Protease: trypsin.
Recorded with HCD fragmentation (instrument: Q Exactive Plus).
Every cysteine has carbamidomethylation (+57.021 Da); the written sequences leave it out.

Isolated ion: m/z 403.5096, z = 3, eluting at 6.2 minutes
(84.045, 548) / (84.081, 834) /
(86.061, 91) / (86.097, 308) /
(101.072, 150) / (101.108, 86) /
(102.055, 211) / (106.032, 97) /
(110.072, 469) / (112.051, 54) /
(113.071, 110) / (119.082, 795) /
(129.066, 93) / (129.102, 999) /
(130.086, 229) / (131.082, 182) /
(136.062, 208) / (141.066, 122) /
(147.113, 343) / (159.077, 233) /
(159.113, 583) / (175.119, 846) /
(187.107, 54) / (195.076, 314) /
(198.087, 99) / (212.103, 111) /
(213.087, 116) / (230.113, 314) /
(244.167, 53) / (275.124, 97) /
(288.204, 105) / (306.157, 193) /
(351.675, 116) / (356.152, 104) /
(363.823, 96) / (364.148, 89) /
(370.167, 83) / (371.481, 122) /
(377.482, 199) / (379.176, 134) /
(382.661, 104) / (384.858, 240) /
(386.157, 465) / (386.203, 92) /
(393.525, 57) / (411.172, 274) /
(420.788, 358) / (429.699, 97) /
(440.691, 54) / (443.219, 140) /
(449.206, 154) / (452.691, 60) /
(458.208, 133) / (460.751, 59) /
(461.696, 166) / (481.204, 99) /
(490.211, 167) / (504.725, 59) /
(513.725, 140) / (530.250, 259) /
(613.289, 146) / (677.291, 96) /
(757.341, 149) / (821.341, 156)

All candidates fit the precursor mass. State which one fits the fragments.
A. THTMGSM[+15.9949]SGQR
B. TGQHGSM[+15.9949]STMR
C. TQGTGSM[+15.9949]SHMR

Best fit: C

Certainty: confident
Fragment matches: y1 (175.119); y2 (306.157); y3 (443.219); y4 (530.250); y5 (677.291); y6^2+ (382.661); y7 (821.341); y7^2+ (411.172); y8^2+ (461.696); y9^2+ (490.211); b2 (230.113); y5-CH4SO (613.289); y7-CH4SO (757.341); y7-CH4SO^2+ (379.176); y8-CH4SO^2+ (429.699); y8-H2O^2+ (452.691); y9-CH4SO^2+ (458.208); y9-H2O^2+ (481.204); b2-H2O (212.103); b2-NH3 (213.087); b4-H2O (370.167); imm. Q-NH3 (84.045); imm. Q (101.072); imm. H (110.072)